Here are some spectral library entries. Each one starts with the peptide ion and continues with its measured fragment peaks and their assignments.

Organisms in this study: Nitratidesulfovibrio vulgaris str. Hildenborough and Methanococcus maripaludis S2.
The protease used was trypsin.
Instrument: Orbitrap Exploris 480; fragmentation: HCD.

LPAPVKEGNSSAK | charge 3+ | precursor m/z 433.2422
104.053 | 4%
110.072 | 7%
115.087 | 3%
120.081 | 11%
129.102 | 45% (y1-H2O)
130.086 | 12% (y1-NH3)
136.076 | 7%
141.102 | 23% (internal PA-CO)
147.113 | 29% (y1)
157.135 | 6%
158.093 | 9%
169.097 | 23% (internal PA)
169.134 | 11% (internal PV-CO)
175.120 | 8%
183.150 | 6% (a2)
185.129 | 8%
187.145 | 4%
191.118 | 13%
195.088 | 6%
197.129 | 8% (internal PV)
208.109 | 3%
211.145 | 6% (b2)
215.115 | 13%
215.140 | 5%
216.143 | 5%
218.151 | 20% (y2)
219.113 | 10%
230.151 | 5%
248.161 | 39%
249.164 | 42%
286.151 | 6%
286.183 | 3%
287.179 | 9%
339.519 | 7% (y10(3+))
362.250 | 3%
373.200 | 11%
383.178 | 10%
389.211 | 9%
390.224 | 9%
395.548 | 35% (y12(3+))
397.716 | 5%
405.260 | 5%
410.712 | 10% (y8(2+))
415.280 | 10%
416.196 | 13%
424.721 | 3%
446.245 | 5%
460.245 | 5% (y9(2+))
499.767 | 4% (y10-H2O(2+))
500.267 | 5%
508.773 | 100% (y10(2+))
544.292 | 41% (y11(2+))
563.277 | 12% (y6)
592.818 | 23% (y12(2+))
597.263 | 4%
631.362 | 4%
647.353 | 7%
668.303 | 6%
692.323 | 16% (y7)
718.373 | 5%
820.418 | 29% (y8)
870.427 | 4%
919.483 | 8% (y9)
1016.543 | 10% (y10)
Est. probability: 99%